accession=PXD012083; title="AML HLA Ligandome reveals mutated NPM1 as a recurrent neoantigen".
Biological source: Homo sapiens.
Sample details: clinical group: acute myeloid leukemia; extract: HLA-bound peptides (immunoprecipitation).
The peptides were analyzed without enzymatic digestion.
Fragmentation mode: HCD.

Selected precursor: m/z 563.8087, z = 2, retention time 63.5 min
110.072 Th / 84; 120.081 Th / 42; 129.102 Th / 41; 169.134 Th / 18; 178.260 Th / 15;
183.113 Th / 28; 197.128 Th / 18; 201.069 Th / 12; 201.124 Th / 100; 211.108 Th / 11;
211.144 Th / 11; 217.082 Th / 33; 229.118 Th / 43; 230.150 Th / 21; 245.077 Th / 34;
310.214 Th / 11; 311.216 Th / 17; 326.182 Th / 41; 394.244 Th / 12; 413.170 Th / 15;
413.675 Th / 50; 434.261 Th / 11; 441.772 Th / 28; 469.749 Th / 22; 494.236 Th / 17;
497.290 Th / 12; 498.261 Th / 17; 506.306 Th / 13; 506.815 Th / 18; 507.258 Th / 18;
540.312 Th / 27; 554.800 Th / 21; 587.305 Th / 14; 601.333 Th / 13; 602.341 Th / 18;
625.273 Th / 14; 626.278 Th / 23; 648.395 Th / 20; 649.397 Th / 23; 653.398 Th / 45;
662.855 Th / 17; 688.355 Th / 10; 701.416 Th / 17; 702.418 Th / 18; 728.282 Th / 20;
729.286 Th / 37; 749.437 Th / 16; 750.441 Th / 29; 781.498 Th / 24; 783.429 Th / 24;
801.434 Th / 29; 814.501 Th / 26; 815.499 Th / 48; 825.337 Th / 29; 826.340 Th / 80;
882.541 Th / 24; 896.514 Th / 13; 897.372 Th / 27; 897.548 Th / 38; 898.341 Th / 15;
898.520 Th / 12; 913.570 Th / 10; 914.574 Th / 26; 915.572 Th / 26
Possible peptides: {"DETKLTLHGL": "99%"}
Formula: C49H83N13O17; Monoisotopic mass: 1125.6030 Da; Share of listed intensity explained: 30%; Cleavages seen: 8 of 9; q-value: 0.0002; Observed mass: 1125.603 Da
Peak assignments:
110.072	H immonium
653.398	y6
326.182	y3
245.077	b2
217.082	a2
801.434	b7
441.772	y8(2+)
540.312	y5
882.541	y8
781.498	y7
783.429	b7-18
469.749	b8(2+)
554.800	p-18(2+)
498.261	b9(2+)
587.305	b5
497.290	y9-18(2+)
688.355	b6